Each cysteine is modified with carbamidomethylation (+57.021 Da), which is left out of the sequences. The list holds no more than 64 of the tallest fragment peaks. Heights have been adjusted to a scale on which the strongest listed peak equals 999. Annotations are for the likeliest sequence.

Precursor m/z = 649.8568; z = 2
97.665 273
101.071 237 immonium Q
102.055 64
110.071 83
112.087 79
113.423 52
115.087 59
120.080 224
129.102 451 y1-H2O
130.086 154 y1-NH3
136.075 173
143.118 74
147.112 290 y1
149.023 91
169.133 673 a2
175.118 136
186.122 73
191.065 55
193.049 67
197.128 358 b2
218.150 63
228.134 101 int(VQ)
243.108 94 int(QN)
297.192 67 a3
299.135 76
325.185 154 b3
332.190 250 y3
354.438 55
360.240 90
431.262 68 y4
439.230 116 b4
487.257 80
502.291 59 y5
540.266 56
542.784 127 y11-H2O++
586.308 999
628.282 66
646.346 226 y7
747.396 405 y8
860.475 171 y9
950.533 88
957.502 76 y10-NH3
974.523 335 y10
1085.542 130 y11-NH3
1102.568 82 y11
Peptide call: PVQNLTGSAVGQK - confident
Mods: none | Molecular formula: C55H95N17O19 | Calculated mass: 1297.6990 Da | Mass error: +0.0 ppm | Backbone bonds with an ion: 9 of 12 | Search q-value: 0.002 | Observed mass: 1297.699 Da | Peptide ends: one end was not made by the enzyme

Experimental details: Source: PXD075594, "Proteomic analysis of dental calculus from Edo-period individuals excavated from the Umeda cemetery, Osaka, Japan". The sample: organism: Homo sapiens; material: dental calculus (archaeological). Peptides were generated by digestion with trypsin. Fragment spectra were generated by HCD and measured on Q Exactive Plus.